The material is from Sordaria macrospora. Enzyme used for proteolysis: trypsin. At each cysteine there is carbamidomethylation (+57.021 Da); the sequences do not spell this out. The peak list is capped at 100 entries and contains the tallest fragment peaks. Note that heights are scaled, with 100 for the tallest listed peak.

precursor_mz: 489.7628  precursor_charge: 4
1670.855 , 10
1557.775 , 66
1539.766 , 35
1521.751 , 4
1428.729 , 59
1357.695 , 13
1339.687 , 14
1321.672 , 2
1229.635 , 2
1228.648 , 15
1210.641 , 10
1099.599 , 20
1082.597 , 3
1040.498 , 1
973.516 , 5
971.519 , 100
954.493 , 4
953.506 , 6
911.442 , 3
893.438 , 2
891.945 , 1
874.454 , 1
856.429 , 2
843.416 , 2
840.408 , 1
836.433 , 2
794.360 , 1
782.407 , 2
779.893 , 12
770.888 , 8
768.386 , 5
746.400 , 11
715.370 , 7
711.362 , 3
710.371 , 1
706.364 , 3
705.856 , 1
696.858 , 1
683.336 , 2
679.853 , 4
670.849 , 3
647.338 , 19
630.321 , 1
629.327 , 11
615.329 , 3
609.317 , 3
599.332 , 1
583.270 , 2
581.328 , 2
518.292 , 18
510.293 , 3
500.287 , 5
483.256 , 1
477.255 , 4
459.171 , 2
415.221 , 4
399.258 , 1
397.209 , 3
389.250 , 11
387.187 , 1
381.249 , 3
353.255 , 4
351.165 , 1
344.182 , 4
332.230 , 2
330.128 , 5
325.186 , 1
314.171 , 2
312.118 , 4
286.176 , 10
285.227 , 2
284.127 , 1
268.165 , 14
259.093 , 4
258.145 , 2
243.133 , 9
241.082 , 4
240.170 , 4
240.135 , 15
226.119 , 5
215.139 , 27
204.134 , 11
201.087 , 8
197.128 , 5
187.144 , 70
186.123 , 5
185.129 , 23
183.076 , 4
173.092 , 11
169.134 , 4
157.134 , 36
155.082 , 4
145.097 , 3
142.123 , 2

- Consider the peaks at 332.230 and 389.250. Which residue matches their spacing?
  Gap: 57.020 | Match: glycine (G) | Residue mass: 57.021

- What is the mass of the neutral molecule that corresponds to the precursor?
  1955.022 Da, from (m/z − 1.00728) × 4.

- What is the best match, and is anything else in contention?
  #1 LATLEAEEKPQVEEGKGK	0.99

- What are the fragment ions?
  145.097 internal AT-CO; 155.082 internal AT-H2O; 157.134 a2; 173.092 internal AT; 183.076 internal EA-H2O; 185.129 b2; 186.123 y2-H2O; 187.144 internal TL-CO; 197.128 internal TL-H2O; 201.087 internal EA; 204.134 y2; 215.139 internal TL; 226.119 internal PQ; 240.135 internal EK-H2O; 241.082 internal EE-H2O; 243.133 internal LE; 258.145 internal EK; 259.093 internal EE; 268.165 b3-H2O; 286.176 b3; 312.118 internal EAE-H2O; 314.171 internal LEA; 325.186 internal PQV; 330.128 internal EAE; 332.230 y3; 344.182 internal TLE; 381.249 b4-H2O; 387.187 internal EEK; 389.250 y4; 399.258 b4; 415.221 internal ATLE; 459.171 internal EAEE; 477.255 y9-H2O 2+; 483.256 internal EKPQ; 500.287 y5-H2O; 510.293 b5-H2O; 518.292 y5; 581.328 b6-H2O; 583.270 internal PQVEE; 599.332 b6; 629.327 y6-H2O; 630.321 y6-NH3; 647.338 y6; 670.849 y12-NH3 2+; 705.856 y13-H2O 2+; 706.364 y13-NH3 2+; 710.371 b7-H2O; 711.362 b13-NH3 2+; 746.400 y7; 770.888 y14-NH3 2+; 874.454 y8; 953.506 y9-H2O; 954.493 y9-NH3; 971.519 y9; 1082.597 y10-NH3; 1099.599 y10; 1210.641 b11; 1228.648 y11; 1339.687 y12-H2O; 1357.695 y12; 1428.729 y13; 1539.766 y14-H2O; 1557.775 y14; 1670.855 y15